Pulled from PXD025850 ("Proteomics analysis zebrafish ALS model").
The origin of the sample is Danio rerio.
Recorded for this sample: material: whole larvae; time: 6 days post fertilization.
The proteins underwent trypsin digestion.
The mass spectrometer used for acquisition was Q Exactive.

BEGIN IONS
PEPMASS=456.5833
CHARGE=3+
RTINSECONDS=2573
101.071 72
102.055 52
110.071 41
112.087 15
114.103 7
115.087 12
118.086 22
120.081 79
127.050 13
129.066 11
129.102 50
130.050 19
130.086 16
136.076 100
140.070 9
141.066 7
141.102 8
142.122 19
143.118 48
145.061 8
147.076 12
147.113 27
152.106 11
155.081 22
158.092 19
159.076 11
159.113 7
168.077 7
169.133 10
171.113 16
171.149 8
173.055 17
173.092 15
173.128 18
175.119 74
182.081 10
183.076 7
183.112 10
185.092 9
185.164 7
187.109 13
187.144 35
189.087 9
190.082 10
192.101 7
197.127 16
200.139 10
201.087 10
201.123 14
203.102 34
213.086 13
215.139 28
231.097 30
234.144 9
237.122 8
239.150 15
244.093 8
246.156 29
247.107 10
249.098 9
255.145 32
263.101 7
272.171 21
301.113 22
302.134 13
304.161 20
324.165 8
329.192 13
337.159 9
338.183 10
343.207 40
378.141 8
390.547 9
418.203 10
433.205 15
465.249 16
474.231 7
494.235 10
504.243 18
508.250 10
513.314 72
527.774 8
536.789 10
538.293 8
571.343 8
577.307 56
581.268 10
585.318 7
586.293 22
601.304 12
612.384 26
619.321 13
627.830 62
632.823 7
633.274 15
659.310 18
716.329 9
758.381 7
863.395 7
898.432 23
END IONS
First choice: LTVRPSQGGEAPR - very strong, 99%
Mods: none | Elemental formula: C57H98N20O19 | Precursor mass error: -2.7 ppm | Explained intensity: 31% | Bond coverage: 8 of 12 | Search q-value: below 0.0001 | Source protein: Fibronectin (fn1a, B0S602) | Organism: Danio rerio
Labelled peaks:
mz,ion
101.071,imm. Q
102.055,imm. E
112.087,imm. R-NH3
158.092,y1-NH3
175.119,y1
187.144,a2
197.127,b2-H2O
215.139,b2
244.093,int. GGE
255.145,y2-NH3
272.171,y2
343.207,y3
527.774,y10²⁺
577.307,y11²⁺
586.293,y6
619.321,y12-NH3²⁺
627.830,y12²⁺
898.432,y9